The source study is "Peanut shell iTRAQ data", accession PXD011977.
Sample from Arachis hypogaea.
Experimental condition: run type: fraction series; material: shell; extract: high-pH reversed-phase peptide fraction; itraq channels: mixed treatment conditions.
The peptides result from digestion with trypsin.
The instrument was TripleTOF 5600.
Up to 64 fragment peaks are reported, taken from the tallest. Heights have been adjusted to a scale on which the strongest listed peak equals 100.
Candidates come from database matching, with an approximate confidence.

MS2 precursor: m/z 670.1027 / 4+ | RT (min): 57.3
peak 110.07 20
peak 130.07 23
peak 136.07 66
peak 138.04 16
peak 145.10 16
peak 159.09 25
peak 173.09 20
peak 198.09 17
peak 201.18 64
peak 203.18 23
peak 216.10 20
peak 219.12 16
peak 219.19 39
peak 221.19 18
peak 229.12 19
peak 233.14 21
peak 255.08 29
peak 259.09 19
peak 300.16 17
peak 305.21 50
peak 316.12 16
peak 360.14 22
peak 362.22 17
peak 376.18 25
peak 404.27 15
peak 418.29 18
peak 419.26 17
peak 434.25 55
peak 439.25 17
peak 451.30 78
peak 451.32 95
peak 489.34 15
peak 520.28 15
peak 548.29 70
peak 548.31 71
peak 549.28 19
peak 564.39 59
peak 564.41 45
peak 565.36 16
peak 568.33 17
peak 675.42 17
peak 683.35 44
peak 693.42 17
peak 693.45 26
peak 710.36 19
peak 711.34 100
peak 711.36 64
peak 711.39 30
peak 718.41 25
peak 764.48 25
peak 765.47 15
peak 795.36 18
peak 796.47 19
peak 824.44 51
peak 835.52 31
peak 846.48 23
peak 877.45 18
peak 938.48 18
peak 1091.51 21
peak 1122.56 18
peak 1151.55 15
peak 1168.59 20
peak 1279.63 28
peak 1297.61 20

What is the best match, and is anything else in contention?
[iTRAQ8plex]-ENYLNTEEFIDAVAAELK[iTRAQ8plex]
Confidence in the match: 0.99

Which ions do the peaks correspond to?
451.32 is y1 | 564.41 is y2 | 693.45 is y3 | 764.48 is y4 | 835.52 is y5 | 434.25 is b1 | 711.36 is b3 | 824.44 is b4 | 938.48 is b5 | 1168.59 is b7 | 1297.61 is b8 | 675.42 is y3-H2O | 1151.55 is b7-NH3 | 1279.63 is b8-H2O | 683.35 is a3 | 136.07 is immonium Y | 305.21 is cleaved tag

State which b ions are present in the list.
b1, b3, b4, b5, b7 and b8.